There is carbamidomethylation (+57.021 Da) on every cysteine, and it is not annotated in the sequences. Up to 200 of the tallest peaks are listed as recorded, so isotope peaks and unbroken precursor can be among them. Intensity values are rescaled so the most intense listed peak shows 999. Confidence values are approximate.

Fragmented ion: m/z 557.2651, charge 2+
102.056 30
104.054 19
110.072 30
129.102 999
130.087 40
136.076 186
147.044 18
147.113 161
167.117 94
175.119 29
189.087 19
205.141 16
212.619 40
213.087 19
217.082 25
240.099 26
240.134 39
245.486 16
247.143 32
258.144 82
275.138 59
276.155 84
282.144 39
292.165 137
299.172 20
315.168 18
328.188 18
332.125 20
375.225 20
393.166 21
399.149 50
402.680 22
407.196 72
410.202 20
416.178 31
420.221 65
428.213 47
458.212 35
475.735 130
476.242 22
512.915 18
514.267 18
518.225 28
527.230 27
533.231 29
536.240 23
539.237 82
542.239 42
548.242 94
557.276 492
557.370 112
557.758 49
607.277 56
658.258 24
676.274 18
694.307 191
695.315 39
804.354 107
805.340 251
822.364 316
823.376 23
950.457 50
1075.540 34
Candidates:
1. YKQSAEMEK (prob. 0.99)
Mods: none
Monoisotopic mass: 1112.5172 Da
Mass error: -1.4 ppm
Matched intensity: 64%
Bond coverage: 8 of 8
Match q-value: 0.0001
Residues the ladder does not order: none
Labelled peaks: 147.11 y(1), 276.16 y(2), 407.20 y(3), 536.24 y(4), 607.28 y(5), 694.31 y(6), 822.36 y(7), 950.46 y(8), 475.74 y(8)++, 292.17 b(2), 420.22 b(3), 129.10 y(1)-H2O, 130.09 y(1)-NH3, 258.14 y(2)-H2O, 518.23 y(4)-H2O, 804.35 y(7)-H2O, 805.34 y(7)-NH3, 402.68 y(7)-H2O++, 275.14 b(2)-NH3, 332.13 AEM internal, 416.18 QSAE internal, 102.06 immonium E, 104.05 immonium M, 136.08 immonium Y, 695.32 y(6) M+1

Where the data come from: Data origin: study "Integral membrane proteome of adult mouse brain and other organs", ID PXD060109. Species: Mus musculus. Recorded for this sample: genotype: wild type; material: skeletal muscle; extract: integral membrane fraction (carbonate-extracted); time: adult. Proteolytic enzyme: trypsin.